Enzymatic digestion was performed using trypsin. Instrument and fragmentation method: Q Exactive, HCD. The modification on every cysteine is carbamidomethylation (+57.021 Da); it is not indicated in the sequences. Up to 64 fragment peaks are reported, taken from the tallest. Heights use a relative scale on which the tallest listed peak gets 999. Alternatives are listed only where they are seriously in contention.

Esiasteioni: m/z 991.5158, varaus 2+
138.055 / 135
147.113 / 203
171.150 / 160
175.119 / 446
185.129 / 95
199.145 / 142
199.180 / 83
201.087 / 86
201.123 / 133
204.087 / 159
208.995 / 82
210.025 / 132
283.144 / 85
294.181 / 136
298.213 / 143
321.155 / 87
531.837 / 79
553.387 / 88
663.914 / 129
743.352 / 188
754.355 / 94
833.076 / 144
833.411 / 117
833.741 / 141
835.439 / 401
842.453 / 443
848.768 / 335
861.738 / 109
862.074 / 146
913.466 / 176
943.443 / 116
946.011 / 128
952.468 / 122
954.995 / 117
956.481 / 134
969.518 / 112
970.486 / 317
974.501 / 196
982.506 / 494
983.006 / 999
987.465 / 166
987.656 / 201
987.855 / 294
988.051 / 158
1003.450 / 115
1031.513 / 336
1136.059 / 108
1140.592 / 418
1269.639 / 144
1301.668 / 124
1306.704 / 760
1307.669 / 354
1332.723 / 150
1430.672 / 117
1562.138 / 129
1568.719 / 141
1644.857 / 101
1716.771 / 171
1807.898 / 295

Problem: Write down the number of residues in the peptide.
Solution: It has 17 residues.

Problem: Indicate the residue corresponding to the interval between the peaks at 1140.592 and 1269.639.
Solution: A gap of 129.047 fits glutamate (E), residue mass 129.043.

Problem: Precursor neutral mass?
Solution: A neutral mass of 1981.017 Da follows from (m/z − 1.00728) × 2.

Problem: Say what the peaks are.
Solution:
175.12 y1+ +R
743.35 y6+
970.49 y8+ +NI
1140.59 y10+ +GI
1269.64 y11+ +E
199.15 b2+ +VV
298.21 b3+ +V
553.39 b5+ +VR
842.45 b7+ +CE
1644.86 b15+
1807.90 b16+ +Y
321.16 y2-NH3+
952.47 y8-H2O+
1568.72 y13-NH3+
171.15 a2+
982.51 parent-H2O++
983.01 parent-NH3++

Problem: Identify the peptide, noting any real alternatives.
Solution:
#1 VVVVRCEGINISGNFYR, almost certain, 99%